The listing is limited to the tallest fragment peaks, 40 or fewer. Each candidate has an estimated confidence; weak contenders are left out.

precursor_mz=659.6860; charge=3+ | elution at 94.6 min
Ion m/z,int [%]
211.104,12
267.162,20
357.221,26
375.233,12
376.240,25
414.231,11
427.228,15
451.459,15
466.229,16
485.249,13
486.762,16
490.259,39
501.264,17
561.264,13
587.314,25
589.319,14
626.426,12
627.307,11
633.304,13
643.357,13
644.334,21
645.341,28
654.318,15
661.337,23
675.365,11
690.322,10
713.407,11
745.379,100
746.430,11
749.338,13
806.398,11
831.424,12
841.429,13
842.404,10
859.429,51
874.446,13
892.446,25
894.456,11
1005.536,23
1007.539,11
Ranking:
* QALTSMGLGLLFTGPDLSR (almost certain, 99%)
Modifications: none
Theoretical neutral mass: 1976.0401 Da
Mass error: -2.0 ppm
Explained intensity: 49%
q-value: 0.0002
Order not fixed by the main ion series: Q1-T4, M6-G9, L17-R19
Interpreted peaks:
y7	745.379
b9	859.429
y4	490.259
y3-H2O	357.221
y8	892.446
y5	587.314
y9	1005.536
y6	644.334
b5	501.264
y3	375.233
y6-NH3	627.307
b4	414.231
b9-NH3	842.404

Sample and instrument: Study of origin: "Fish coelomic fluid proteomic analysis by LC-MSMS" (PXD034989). Proteins were subjected to digestion with trypsin. Instrument for these spectra: timsTOF Pro.